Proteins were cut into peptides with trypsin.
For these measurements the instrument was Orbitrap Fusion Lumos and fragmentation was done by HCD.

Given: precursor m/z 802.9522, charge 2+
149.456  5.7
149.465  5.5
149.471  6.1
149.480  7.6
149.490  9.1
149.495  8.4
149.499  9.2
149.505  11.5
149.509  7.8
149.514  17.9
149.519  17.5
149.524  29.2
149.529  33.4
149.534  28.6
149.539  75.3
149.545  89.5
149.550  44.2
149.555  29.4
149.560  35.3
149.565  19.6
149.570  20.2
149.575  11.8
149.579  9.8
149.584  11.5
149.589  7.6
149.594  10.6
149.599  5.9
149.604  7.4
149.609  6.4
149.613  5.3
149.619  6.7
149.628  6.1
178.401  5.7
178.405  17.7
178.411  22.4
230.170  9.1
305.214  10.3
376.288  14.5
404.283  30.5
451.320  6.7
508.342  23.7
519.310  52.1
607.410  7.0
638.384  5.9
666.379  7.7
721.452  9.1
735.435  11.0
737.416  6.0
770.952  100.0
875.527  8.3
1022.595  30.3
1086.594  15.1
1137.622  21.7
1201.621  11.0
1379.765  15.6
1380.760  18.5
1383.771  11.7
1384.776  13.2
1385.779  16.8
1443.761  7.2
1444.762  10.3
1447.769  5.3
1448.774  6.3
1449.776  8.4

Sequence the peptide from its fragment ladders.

The 2+ precursor ion, m/z 802.9522, has neutral mass 1603.890 Da.

y series, read from the C-terminus, beginning at water plus a proton (19.018):
y1 451.320: +432.302 = K(+304.21)
y2 508.342: +57.022 = G
y3 607.410: +99.068 = V
y4 721.452: +114.042 = N
y ion 1086.594: +365.142 = a gap that this step does not resolve
y ion 1201.621: +115.027 = possibly D
From the end of the y ladder to the whole peptide (MH+): 403.28 = V with the terminal +304.21

The b series goes from the N-terminus, and its starting value is a proton (1.007):
b1 404.283: +403.276 = V with the terminal +304.21
b2 519.310: +115.027 = possibly D
b3 666.379: +147.069 = F
b4 737.416: +71.037 = A

Given the precursor mass, the b ion at 737.416 and the y ion at 721.452 break bonds that are 147.04 apart: M(+15.99)

These singly charged ions give only part of the sequence: [TMTpro]-V<115.027>FAM[Oxidation]NVGK[TMTpro].

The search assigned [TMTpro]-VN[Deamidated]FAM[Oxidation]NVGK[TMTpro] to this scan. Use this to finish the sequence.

- N[Deamidated]: calculated 115.027, observed 115.027
Total: 1603.889 Da calculated, 1603.890 Da from the precursor.

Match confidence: very strong, 99%
What each peak is: 305.214 = tag ion; 376.288 = a1; 404.283 = b1; 451.320 = y1; 508.342 = y2; 519.310 = b2; 607.410 = y3; 638.384 = a3; 666.379 = b3; 721.452 = y4; 737.416 = b4; 770.952 = p-CH4SO²⁺; 875.527 = y6-CH4SO; 1022.595 = y7-CH4SO; 1086.594 = y7; 1137.622 = y8-CH4SO; 1201.621 = y8